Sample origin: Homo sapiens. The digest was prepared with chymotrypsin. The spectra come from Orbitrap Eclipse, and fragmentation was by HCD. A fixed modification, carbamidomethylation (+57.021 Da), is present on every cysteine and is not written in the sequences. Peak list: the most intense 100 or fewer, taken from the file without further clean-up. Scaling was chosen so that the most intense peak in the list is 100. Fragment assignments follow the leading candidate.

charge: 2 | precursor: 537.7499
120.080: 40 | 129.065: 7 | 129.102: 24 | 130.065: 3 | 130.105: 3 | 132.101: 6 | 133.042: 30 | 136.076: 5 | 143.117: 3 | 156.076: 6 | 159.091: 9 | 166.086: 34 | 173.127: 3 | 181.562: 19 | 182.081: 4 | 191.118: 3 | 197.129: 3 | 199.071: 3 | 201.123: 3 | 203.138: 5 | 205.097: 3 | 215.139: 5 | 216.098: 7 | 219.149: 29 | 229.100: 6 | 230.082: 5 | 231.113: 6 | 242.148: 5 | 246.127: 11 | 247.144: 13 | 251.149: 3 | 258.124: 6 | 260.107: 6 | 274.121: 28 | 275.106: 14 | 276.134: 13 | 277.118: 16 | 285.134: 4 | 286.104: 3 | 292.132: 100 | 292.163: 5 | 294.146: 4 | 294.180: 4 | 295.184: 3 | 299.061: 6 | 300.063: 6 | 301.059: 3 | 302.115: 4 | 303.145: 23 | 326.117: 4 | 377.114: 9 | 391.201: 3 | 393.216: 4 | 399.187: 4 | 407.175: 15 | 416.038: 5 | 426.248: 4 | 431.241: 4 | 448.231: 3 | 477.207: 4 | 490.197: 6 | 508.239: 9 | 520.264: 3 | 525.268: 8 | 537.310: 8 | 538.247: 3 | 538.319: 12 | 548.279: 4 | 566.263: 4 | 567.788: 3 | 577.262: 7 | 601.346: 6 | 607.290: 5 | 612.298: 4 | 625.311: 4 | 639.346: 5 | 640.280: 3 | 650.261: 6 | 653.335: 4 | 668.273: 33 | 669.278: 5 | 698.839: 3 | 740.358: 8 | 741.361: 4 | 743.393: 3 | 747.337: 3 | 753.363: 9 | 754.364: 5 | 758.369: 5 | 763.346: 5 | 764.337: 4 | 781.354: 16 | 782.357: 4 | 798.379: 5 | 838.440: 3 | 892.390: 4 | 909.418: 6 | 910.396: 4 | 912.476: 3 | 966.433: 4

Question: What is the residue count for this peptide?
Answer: It contains 8 residues.

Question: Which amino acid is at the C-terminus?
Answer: Phenylalanine (F).

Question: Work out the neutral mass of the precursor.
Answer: 1073.485 Da, the result of (m/z minus 1.00728) times 2.

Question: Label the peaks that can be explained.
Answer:
  166.086 y1+
  294.146 y2+
  292.163 b2+
  393.216 b3+
  508.239 b4+
  668.273 b5+
  781.354 b6+
  909.418 b7+
  276.134 y2-H2O+
  277.118 y2-NH3+
  650.261 b5-H2O+
  763.346 b6-H2O+
  764.337 b6-NH3+
  892.390 b7-NH3+
  640.280 a5+
  753.363 a6+
  377.114 internal-TDC
  490.197 internal-TDCL
  120.080 F immonium
  133.042 C(cam) immonium
  136.076 Y immonium
  669.278 b5+ 13C
  754.364 a6+ 13C
  782.357 b6+ 13C

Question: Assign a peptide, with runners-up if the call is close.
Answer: KYTDCLQF
Confidence: 0.99

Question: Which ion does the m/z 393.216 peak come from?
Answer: The peak at m/z 393.216 is b3+: the first 3 residues (KYT), charge 1+.

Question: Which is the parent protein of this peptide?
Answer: Reticulon-1 (RTN1, Q16799), residues 674 to 681.

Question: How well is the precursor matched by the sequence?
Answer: The theoretical value, m/z 537.7499, yields a relative error of +0.1 ppm.